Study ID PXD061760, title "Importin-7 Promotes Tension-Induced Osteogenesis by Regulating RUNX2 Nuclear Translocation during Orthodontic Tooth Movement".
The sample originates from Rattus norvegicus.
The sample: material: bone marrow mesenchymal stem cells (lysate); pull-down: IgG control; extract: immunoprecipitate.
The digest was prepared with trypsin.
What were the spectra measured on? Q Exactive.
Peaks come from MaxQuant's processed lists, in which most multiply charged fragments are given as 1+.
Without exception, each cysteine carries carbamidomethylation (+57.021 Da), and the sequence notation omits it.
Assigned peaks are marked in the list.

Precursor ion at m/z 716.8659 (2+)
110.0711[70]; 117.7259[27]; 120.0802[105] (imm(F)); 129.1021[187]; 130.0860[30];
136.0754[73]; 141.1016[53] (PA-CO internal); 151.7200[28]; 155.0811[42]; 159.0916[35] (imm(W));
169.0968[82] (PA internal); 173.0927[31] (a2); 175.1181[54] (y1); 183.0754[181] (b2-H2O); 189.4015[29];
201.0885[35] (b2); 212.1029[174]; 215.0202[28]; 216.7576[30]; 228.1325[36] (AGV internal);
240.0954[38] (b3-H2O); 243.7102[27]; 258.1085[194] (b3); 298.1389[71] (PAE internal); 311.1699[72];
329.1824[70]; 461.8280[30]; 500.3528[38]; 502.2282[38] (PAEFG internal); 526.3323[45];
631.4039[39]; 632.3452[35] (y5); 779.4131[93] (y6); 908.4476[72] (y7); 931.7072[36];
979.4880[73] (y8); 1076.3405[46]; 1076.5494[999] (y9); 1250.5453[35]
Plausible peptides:
* EAGVPAEFGIWTR	99%
Mods: none | Chemical formula: C66H97N17O19 | Monoisotopic mass: 1431.7147 Da | Share of listed intensity explained: 66% | Cleavages seen: 8 of 12 | From protein: Filamin A (Flna, A0A8I5ZV49)